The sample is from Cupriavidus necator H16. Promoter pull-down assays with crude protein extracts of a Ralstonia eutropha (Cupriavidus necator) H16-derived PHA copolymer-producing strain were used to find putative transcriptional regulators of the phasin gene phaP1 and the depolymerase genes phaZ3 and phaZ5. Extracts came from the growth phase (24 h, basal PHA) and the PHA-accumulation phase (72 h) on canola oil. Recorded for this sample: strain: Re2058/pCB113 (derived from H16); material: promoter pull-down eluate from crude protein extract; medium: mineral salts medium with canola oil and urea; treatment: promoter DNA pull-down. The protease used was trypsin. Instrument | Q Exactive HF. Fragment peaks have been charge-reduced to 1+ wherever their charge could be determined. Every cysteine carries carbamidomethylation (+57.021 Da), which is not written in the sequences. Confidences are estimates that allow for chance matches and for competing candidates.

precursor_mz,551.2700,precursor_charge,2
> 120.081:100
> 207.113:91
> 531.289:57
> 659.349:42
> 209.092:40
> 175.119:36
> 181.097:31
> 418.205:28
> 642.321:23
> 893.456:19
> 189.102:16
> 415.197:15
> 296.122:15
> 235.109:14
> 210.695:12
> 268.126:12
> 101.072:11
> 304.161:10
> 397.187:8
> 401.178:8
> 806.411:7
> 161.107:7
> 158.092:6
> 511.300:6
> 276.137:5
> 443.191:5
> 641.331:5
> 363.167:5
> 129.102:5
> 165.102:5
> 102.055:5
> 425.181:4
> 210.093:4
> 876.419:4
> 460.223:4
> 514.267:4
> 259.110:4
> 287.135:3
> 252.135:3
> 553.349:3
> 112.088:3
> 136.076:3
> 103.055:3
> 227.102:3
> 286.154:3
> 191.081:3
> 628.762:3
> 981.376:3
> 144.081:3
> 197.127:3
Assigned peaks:
imm. F	120.08
internal-SF-28	207.11
y4	531.29
y5	659.35
b2	209.09
y1	175.12
a2	181.10
y3	418.21
y5-17	642.32
y7	893.46
a4	415.20
b3	296.12
internal-SF	235.11
a3	268.13
imm. Q	101.07
y2	304.16
y3-17	401.18
y6	806.41
y1-17	158.09
internal-FQ	276.14
b4	443.19
y5-18	641.33
internal-SFQ	363.17
imm. E	102.06
b4-18	425.18
y7-17	876.42
internal-PSFQ	460.22
y4-17	514.27
y2-17	287.14
imm. R-17	112.09
y2-18	286.15
b2-18	191.08
Call: [Gln->pyro-Glu]-QPSFQLNER [99%]
Molecular formula: C48H72N14O16; Theoretical neutral mass: 1100.5251 Da; Error: +0.3 ppm; Explained intensity: 87%; Bonds covered: 7 of 8; Source protein: Hypothetical membrane associated protein (H16_A2743, Q0K849); Location: 82-90; Species: Cupriavidus necator; Neutral mass: 1100.525 Da